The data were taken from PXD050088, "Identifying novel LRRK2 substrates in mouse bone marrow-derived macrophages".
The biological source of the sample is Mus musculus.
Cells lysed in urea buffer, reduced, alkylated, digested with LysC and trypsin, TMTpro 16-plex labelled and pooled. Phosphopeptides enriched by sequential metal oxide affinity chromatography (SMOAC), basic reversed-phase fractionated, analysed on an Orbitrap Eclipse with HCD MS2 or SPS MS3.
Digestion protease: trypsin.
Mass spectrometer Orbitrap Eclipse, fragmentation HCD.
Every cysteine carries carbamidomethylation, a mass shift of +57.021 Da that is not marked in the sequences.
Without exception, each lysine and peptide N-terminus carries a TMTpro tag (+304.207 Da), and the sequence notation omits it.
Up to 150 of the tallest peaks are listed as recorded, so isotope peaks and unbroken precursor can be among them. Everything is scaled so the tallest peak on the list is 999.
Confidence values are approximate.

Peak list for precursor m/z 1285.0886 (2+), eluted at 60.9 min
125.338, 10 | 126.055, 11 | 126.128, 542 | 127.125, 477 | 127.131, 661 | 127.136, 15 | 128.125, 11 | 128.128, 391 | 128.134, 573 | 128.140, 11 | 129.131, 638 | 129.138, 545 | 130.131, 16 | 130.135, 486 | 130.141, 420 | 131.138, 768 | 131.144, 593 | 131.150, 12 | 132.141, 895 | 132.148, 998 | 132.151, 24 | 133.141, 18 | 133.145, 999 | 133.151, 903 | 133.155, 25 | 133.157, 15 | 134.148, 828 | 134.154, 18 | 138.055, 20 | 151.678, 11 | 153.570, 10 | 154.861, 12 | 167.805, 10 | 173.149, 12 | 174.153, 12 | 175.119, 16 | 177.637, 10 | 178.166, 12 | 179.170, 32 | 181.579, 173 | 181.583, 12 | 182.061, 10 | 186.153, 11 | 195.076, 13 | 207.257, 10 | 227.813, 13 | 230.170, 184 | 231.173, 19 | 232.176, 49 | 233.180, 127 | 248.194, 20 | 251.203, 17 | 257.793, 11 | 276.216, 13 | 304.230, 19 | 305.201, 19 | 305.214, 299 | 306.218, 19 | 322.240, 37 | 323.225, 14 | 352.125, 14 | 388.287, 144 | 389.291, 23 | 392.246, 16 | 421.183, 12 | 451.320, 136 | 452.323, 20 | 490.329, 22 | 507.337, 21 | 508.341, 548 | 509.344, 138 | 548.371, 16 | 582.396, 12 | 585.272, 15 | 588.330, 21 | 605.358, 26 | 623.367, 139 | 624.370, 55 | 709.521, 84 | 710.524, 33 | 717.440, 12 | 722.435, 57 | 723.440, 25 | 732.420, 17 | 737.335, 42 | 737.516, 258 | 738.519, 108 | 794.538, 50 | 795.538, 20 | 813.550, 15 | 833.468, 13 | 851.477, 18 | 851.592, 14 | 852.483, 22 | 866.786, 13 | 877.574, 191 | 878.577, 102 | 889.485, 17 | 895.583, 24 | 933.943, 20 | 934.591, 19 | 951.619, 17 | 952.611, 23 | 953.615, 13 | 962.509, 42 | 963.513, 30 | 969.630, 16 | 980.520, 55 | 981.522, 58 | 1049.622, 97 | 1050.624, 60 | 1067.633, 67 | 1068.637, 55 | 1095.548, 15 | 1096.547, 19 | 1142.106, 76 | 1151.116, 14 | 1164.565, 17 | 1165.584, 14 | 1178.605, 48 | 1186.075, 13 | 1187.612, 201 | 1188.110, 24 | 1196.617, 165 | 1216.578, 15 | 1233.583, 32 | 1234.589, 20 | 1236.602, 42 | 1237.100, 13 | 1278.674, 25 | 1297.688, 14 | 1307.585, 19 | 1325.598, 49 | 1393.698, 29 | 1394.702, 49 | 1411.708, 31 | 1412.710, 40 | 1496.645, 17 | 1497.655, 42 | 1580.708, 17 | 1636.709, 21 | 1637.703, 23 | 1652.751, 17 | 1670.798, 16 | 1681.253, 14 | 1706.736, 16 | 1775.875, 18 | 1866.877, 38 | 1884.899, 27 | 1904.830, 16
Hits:
1. KGT[+79.9663]GDCS[+79.9663]DEEVDGK	0.99
Mods: phosphorylation on T3 and phosphorylation on S7; Theoretical neutral mass: 2568.1638 Da; Intensity explained: 83%; Backbone bonds with an ion: 9 of 13; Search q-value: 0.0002; Protein: Myosin-9 (Myh9, Q8VDD5); Position in protein: 1937-1950; Protein's organism: Mus musculus; Precursor neutral mass: 2568.163 Da; Order not fixed by the main ion series: T3-S7
Explained peaks: reporter (126.128); reporter (127.125); reporter (127.131); reporter (127.136); reporter (128.125); reporter (128.128); reporter (128.134); reporter (128.140); reporter (129.131); reporter (129.138); reporter (130.131); reporter (130.135); reporter (130.141); reporter (131.138); reporter (131.144); reporter (131.150); reporter (132.141); reporter (132.148); reporter (132.151); reporter (133.141); reporter (133.145); reporter (133.151); reporter (133.155); reporter (133.157); reporter (134.148); reporter (134.154); whole tag (305.214); whole tag+i (306.218); y1 (451.320); y1+i (452.323); y2-H2O (490.329); y2 (508.341); y2+i (509.344); y3-H2O (605.358); y3 (623.367); y3+i (624.370); a1 (709.521); a1+i (710.524); y4 (722.435); y4+i (723.440); b1 (737.516); b1+i (738.519); b2 (794.538); b2+i (795.538); y5-H2O (833.468); y5 (851.477); b3-H3PO4 (877.574); b3-H3PO4+i (878.577); b4-H3PO4 (934.591); y6-H2O (962.509); y6-H2O+i (963.513); y6 (980.520); y6+i (981.522); b5-H3PO4 (1049.622); b5-H3PO4+i (1050.624); y7 (1095.548); y7+i (1096.547); y8-H3PO4 (1164.565); y11-H3PO4 (1496.645)